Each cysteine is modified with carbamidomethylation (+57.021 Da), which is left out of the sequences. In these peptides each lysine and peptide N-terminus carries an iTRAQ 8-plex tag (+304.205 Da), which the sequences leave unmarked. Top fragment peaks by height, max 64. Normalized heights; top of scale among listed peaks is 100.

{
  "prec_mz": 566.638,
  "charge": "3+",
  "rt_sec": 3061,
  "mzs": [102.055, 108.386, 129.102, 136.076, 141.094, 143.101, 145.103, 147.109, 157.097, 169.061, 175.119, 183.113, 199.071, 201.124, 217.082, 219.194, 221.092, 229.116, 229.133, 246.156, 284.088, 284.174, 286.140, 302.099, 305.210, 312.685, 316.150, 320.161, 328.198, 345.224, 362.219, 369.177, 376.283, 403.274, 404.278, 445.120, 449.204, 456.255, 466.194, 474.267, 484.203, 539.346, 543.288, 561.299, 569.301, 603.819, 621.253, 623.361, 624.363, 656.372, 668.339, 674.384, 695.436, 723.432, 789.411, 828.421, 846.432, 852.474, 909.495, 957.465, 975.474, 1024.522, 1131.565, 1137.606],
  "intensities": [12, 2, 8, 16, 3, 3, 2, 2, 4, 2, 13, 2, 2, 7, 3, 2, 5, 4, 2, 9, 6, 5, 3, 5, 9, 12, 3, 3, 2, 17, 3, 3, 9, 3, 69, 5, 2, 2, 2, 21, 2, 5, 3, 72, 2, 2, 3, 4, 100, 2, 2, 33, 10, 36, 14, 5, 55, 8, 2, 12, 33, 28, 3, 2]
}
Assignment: VYGVEGDLSEVAR, confident, 99%
Theoretical neutral mass: 1696.8939 Da
Matched intensity: 91%
Backbone bonds with an ion: 12 of 12
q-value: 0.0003
Protein match: Diphosphomevalonate decarboxylase (Mvd, Q62967)
Observed mass: 1696.892 Da
Residues the ladder does not order: none
Assignments: 624.363 = b(3) | 561.299 = y(5) | 404.278 = b(1) | 846.432 = y(8) | 723.432 = b(4) | 975.474 = y(9) | 674.384 = y(6) | 1024.522 = b(7) | 474.267 = y(4) | 345.224 = y(3) | 136.076 = imm. Y | 789.411 = y(7) | 175.119 = y(1) | 102.055 = imm. E | 957.465 = y(9)-18 | 695.436 = a(4) | 246.156 = y(2) | 376.283 = a(1) | 305.210 = whole tag | 852.474 = b(5) | 129.102 = internal-GV-28 | 201.124 = internal-LS | 284.088 = internal-EGD-18 | 302.099 = internal-EGD | 539.346 = a(2) | 221.092 = internal-YG | 828.421 = y(8)-18 | 229.116 = internal-VE | 157.097 = internal-GV | 217.082 = internal-SE | 286.140 = internal-GVE | 543.288 = y(5)-18 | 316.150 = internal-DLS | 320.161 = internal-YGV | 1131.565 = y(11) | 656.372 = y(6)-18 | 909.495 = b(6) | 456.255 = y(4)-18 | 1137.606 = b(8) | 328.198 = y(3)-17 | 449.204 = internal-YGVE | 183.113 = internal-LS-18 | 199.071 = internal-SE-18

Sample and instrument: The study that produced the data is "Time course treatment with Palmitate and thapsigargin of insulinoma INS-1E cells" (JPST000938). In terms of species, the sample is from Rattus rattus. Digestion: trypsin. Acquired on LTQ Orbitrap Velos with HCD.